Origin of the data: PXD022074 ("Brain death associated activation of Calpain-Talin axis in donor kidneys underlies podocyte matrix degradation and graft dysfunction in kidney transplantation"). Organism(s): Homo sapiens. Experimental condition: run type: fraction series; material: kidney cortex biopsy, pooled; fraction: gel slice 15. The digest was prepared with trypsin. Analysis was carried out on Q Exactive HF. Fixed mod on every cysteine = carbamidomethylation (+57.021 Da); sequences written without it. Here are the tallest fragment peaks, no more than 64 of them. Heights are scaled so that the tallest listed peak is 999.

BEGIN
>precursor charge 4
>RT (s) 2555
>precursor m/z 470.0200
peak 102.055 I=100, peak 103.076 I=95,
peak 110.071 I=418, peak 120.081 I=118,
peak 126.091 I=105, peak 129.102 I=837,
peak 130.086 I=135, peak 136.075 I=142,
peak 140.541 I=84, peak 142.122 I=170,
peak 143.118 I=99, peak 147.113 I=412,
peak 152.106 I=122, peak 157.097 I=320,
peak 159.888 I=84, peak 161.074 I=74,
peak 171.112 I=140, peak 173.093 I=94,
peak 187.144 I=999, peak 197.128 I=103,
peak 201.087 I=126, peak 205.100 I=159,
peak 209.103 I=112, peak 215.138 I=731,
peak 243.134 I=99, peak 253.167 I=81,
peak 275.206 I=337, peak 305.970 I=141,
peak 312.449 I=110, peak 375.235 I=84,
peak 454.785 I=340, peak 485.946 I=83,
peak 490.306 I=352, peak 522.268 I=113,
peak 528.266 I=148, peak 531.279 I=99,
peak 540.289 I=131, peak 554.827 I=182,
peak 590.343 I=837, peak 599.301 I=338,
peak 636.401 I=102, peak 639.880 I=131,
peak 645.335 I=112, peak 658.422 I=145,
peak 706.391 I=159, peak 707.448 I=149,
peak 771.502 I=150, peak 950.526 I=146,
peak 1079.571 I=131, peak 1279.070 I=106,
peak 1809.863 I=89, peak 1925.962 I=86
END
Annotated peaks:
y1: 147.113
y6: 658.422
y7: 771.502
y8++: 454.785
y9++: 490.306
y10++: 554.827
y11++: 590.343
y12++: 639.880
b1: 171.112
b4: 528.266
b5: 599.301
y1-H2O: 129.102
y1-NH3: 130.086
a1: 143.118
E immonium: 102.055
H immonium: 110.071
Suggested sequence: [Acetyl]-KLDEAVAEAHLGKLNVK (85%)
PTMs: acetylation on the N-terminus; Chemical formula: C83H141N23O26; Calculated monoisotopic mass: 1876.0418 Da; Bond coverage: 10 of 16; Neutral mass: 1876.051 Da